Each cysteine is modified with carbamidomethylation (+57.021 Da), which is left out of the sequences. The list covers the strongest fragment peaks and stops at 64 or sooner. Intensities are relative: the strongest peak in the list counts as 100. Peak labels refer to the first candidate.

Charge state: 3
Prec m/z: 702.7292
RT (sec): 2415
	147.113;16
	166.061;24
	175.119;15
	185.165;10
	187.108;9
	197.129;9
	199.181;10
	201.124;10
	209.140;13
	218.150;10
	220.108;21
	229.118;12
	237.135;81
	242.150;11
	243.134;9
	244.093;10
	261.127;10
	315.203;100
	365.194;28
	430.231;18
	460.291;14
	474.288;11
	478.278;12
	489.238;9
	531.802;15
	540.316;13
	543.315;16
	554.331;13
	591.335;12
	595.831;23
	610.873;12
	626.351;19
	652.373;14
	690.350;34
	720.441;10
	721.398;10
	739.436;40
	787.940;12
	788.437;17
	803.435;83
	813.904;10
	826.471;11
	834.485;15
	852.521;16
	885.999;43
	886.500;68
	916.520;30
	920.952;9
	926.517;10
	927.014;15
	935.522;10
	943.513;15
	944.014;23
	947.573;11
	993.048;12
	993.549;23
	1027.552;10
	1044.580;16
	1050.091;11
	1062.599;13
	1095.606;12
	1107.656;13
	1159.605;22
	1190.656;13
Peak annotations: 147.113 is y1 | 201.124 is y2-NH3 | 209.140 is a2 | 218.150 is y2 | 229.118 is int DL | 237.135 is b2 | 242.150 is int QL | 244.093 is int DQ | 261.127 is int LM[Oxidation] | 315.203 is y3 | 365.194 is b3 | 430.231 is y4 | 474.288 is b8^2 | 478.278 is b4 | 489.238 is int LM[Oxidation]LD | 531.802 is b9^2 | 543.315 is y5 | 595.831 is b10^2 | 626.351 is y6-CH4SO | 652.373 is b11^2 | 690.350 is y6 | 721.398 is b6 | 739.436 is y7-CH4SO | 803.435 is y7 | 834.485 is b7 | 852.521 is y8-CH4SO | 916.520 is y8 | 926.517 is y16-H2O^2 | 927.014 is y16-NH3^2 | 935.522 is y16^2 | 947.573 is b8 | 1027.552 is y9-NH3 | 1044.580 is y9 | 1062.599 is b9 | 1095.606 is y10-CH4SO | 1159.605 is y10 | 1190.656 is b10
Interpretation: VHQLKDLLDQILM[Oxidation]LDPAK
Estimated probability: 99%
Also possible: none
Modifications: oxidation on M13 | Chemical formula: C94H160N24O28S | Theoretical neutral mass: 2105.1555 Da | Mass error: +4.9 ppm | Bond coverage: 15 of 17 | Protein: Serine/threonine-protein kinase PRP4 homolog (PRP4K, Q13523) | Location: 973-990 | Observed mass: 2105.166 Da

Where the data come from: Source organism: Homo sapiens. Sample details: strain: HEK293T; material: cells; treatment: MAGED2 R446C bait; genotype: MAGED2 R446C. Enzyme used for proteolysis: trypsin. The peptide ions were fragmented by HCD.